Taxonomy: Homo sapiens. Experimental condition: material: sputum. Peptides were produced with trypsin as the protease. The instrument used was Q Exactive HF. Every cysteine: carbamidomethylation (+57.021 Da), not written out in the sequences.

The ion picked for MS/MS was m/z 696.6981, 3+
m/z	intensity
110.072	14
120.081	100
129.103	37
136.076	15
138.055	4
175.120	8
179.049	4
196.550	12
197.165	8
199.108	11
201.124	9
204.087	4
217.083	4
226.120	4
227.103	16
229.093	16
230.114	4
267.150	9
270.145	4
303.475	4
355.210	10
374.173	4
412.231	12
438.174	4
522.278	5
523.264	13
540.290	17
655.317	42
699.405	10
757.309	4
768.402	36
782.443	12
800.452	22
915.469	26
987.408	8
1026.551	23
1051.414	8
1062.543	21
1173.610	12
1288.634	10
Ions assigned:
* 355.210 = y3
* 412.231 = y4
* 540.290 = y5
* 655.317 = y6
* 768.402 = y7
* 915.469 = y8
* 1062.543 = y9
* 1288.634 = y11
* 699.405 = b6
* 800.452 = b7
* 1026.551 = b9
* 1173.610 = b10
* 129.103 = y1-H2O
* 201.124 = y2-NH3
* 523.264 = y5-NH3
* 782.443 = b7-H2O
* 199.108 = internal-TP
* 217.083 = internal-DT
* 227.103 = internal-PE
* 230.114 = internal-TQ
* 374.173 = internal-PEF
* 438.174 = internal-DQGH
* 110.072 = imm H
* 120.081 = imm F
Candidates:
#1 KILTQDTPEFFIDQGHAK | secure
Mods: none | Molecular formula: C95H146N24O29 | Calculated monoisotopic mass: 2087.0688 Da | Intensity explained: 80% | Bonds covered: 9 of 17 | Protein match: BPI fold-containing family B member 1 (BPIFB1, Q8TDL5) | Residues: 339-356 | Observed mass: 2087.072 Da | Specificity: one end was not made by the enzyme | Residues the ladder does not order: K1-D6, P8-E9, H16-K18